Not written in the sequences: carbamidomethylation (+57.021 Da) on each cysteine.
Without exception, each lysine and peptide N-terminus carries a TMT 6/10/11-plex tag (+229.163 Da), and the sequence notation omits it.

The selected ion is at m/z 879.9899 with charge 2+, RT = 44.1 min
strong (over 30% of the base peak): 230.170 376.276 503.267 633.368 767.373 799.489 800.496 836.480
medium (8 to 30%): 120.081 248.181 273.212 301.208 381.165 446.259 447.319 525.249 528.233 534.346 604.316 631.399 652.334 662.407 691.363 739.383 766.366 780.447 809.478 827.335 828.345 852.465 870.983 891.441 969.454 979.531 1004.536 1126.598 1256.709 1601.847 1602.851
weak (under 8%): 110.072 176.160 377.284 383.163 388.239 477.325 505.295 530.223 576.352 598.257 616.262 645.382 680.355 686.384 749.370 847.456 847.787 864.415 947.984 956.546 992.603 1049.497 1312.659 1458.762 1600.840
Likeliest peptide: ASDTYIVFGEAK
How sure: near certain
Molecular formula: C75[13C]8H129N15[15N]2O24
Monoisotopic mass: 1757.9605 Da
Mass error: +2.7 ppm
Share of listed intensity explained: 49%
Backbone bonds with an ion: 10 of 11
Order not shown by the fragments: I6-V7
Fragment matches:
b5 767.373
intact tag 230.170
y4 633.368
b3 503.267
y1 376.276
y5 780.447
y2 447.319
b7 979.531
b1 301.208
a1 273.212
b4 604.316
y9 1256.709
prec-H2O++ 870.983
F immonium 120.081
b8 1126.598
a5 739.383
b10 1312.659
y7 992.603
y11 1458.762
b2 388.239
y3 576.352
b5-H2O 749.370

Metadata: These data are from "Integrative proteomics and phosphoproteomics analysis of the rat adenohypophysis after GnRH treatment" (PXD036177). Sampled organism(s): Rattus norvegicus. Experimental condition: material: adenohypophysis; multiplexed conditions: negative control and GnRH (gonadorelin) treated. For digestion, trypsin was used. Fragmentation: HCD; instrument: Q Exactive HF.